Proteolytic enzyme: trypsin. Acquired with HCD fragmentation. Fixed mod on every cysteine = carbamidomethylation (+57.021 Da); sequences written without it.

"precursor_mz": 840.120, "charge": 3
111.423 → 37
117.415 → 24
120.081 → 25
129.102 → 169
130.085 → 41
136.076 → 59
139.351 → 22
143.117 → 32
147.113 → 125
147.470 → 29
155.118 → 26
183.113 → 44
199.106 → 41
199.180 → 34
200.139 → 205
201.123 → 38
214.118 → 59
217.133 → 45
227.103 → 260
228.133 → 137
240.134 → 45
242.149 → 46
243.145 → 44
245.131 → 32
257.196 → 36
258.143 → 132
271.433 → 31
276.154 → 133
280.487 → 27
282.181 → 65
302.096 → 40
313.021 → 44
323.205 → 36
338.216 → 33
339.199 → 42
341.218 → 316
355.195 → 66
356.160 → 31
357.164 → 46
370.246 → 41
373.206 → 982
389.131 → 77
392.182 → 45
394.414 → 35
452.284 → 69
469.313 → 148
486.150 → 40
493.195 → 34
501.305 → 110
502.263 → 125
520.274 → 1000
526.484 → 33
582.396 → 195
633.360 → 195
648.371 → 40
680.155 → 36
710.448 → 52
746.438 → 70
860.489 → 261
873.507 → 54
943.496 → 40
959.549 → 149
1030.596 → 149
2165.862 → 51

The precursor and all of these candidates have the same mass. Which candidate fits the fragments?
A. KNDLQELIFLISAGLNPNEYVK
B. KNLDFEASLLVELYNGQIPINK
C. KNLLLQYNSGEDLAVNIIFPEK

C

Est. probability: 0.99
Explained peaks: {"y1": 147.113, "y2": 276.154, "y3": 373.206, "y4": 520.274, "y5": 633.360, "y6": 746.438, "y7": 860.489, "y8": 959.549, "y9": 1030.596, "b2": 243.145, "b4": 469.313, "b5": 582.396, "b6": 710.448, "b7": 873.507, "b17^2": 943.496, "y1-H2O": 129.102, "y1-NH3": 130.085, "y2-H2O": 258.143, "y3-H2O": 355.195, "y4-H2O": 502.263, "b3-H2O": 338.216, "b3-NH3": 339.199, "b4-NH3": 452.284, "int PE-CO": 199.106, "int NL-CO": 200.139, "int VN": 214.118, "int PE": 227.103, "int NL": 228.133, "int LQ": 242.149, "int GED": 302.096, "int NLL": 341.218, "int SGED": 389.131, "immonium F": 120.081, "immonium Y": 136.076}